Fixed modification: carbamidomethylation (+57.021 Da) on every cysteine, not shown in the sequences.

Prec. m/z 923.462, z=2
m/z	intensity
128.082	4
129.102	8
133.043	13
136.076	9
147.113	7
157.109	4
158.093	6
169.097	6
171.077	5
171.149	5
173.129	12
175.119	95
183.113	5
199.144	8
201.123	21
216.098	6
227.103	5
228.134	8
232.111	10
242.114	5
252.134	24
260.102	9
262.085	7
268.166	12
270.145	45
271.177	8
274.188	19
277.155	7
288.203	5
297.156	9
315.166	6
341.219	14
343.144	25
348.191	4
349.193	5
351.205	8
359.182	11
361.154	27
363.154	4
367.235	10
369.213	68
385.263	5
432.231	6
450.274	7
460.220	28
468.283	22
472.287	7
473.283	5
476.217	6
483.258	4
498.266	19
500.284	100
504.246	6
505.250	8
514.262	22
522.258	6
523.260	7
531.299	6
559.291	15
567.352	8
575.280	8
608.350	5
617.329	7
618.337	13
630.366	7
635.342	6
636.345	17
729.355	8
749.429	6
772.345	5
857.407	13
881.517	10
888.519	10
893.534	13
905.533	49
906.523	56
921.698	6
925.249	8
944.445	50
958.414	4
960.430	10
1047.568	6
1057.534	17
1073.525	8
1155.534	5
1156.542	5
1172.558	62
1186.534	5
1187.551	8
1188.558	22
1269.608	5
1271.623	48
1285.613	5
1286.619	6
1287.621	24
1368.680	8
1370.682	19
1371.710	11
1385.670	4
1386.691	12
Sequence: not identified
Measured neutral mass: 1844.909 Da

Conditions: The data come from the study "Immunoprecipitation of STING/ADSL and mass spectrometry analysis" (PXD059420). Source species: Homo sapiens. The sample: strain: BT-549; material: cells; genotype: Flag-STING expression; treatment: anti-Flag immunoprecipitation. The sample was digested using trypsin. Instrument and fragmentation method: LTQ Orbitrap Elite, HCD.